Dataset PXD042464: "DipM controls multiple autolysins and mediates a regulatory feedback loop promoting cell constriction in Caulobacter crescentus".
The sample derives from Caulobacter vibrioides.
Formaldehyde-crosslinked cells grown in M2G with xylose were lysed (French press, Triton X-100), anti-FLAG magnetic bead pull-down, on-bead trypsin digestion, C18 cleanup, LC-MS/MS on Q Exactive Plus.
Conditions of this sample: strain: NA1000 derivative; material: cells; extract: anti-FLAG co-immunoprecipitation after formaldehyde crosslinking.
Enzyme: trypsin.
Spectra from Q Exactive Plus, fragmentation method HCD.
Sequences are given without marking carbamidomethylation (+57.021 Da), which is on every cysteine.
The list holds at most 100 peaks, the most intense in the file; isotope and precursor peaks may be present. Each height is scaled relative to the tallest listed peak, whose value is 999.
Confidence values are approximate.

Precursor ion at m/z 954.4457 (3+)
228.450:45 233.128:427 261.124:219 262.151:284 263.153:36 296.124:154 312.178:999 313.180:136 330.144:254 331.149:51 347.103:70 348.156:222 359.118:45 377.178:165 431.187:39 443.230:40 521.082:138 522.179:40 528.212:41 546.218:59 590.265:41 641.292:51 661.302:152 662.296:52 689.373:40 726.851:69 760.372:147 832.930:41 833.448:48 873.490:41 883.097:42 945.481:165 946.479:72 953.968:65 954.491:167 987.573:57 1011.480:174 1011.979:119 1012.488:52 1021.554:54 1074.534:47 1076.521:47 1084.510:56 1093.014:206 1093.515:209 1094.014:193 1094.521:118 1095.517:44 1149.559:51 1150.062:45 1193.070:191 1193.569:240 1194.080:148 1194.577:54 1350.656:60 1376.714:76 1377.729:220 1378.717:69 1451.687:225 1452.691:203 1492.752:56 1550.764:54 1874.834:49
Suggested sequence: ESPYSLYDQDLVTFEEGKVAYDHR
Chance of being right: 99%
Modified residues: none
Formula: C128H185N31O44
Calculated mass: 2860.3192 Da
Explained intensity: 72%
Backbone bonds with an ion: 13 of 23
Species: Caulobacter vibrioides
Observed mass: 2860.315 Da
Residues whose order the peaks leave open: E1-Y4, D8-L11, F14-E15, G17-K18, Y21-D22, H23-R24
Assigned peaks:
* 312.178 = y2
* 233.128 = internal PY-CO
* 330.144 = internal SPY-H2O
* 1193.569 = y20(2+) M+1
* 1451.687 = y12
* 348.156 = internal SPY
* 261.124 = internal PY
* 1093.515 = y18(2+) M+1
* 1093.014 = y18(2+)
* 1452.691 = y12 M+1
* 1094.014 = y18(2+) M+2
* 1193.070 = y20(2+)
* 1011.480 = y17(2+)
* 945.481 = y8
* 296.124 = b3-H2O
* 661.302 = y5
* 1194.080 = y20(2+) M+2
* 760.372 = y6
* 313.180 = y2 M+1
* 1011.979 = y17(2+) M+1
* 1094.521 = y18(2+) M+3
* 946.479 = y8 M+1
* 1350.656 = y11
* 546.218 = b5-H2O
* 1084.510 = y18-NH3(2+)
* 1194.577 = y20(2+) M+3
* 1550.764 = y13
* 1012.488 = y17(2+) M+2
* 1149.559 = y19(2+)
* 331.149 = internal SPY-H2O M+1
* 1074.534 = y9
* 359.118 = internal DQD
* 1150.062 = y19(2+) M+1
* 590.265 = y4
* 522.179 = internal YDQD